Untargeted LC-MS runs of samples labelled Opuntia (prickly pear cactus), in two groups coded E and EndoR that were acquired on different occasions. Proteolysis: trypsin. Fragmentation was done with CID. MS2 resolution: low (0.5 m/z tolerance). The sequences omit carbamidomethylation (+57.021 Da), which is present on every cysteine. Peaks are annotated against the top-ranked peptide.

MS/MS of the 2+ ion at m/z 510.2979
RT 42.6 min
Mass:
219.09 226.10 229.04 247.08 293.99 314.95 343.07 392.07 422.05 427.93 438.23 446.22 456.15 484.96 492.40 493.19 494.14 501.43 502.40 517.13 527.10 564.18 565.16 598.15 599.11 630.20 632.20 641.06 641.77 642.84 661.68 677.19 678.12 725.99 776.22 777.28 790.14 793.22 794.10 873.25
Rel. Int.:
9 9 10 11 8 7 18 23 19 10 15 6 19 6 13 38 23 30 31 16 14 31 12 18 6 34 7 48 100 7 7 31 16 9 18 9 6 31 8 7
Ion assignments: 226.10 = b3-H2O | 247.08 = y5²⁺ | 293.99 = y2 | 314.95 = a4 | 343.07 = b4 | 422.05 = y4 | 438.23 = y9²⁺ or b5-H2O | 456.15 = b5 | 493.19 = y5 | 501.43 = parent-H2O²⁺ | 527.10 = b6 | 564.18 = y6 | 565.16 = y6 isotope | 598.15 = b7 | 599.11 = b7 isotope | 677.19 = y7 | 678.12 = y7 isotope | 776.22 = y8 | 777.28 = y8 isotope | 873.25 = b10
Candidate peptides:
1. GSVVIAAGAFK [near certain]
Precursor error: +0.1 ppm | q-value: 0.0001 | Measured neutral mass: 1018.581 Da | Stretches of unproven order: G1-V3, G8-A9